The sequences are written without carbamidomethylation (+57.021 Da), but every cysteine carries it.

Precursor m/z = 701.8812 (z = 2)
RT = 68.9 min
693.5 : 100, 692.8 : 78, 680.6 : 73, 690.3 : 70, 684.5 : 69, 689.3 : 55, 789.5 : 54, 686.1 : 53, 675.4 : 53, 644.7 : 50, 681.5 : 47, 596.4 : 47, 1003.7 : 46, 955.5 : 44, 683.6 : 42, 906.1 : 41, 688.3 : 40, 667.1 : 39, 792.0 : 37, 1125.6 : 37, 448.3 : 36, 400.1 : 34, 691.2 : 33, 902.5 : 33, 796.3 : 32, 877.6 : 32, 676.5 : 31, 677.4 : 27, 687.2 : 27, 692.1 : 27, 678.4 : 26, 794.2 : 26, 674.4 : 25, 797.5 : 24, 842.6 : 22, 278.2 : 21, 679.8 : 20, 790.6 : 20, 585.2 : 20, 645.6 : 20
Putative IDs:
  [Carbamyl]-GWLTINNIGIMK [80%]
  anything else [20%]
Peak labels: y2 278.2; y4 448.3; y6 675.4; y7 789.5; y8 902.5; y9 1003.7; b3 400.1; b7 842.6; b8 955.5; b10 1125.6; precursor-18^2 692.8; y7 M+1 790.6

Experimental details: Organism of origin: Mus musculus. Enzyme used for proteolysis: trypsin. Data were collected with CID fragmentation on Orbitrap Fusion ETD. Fragment masses are of low resolution, good to about 0.5 m/z.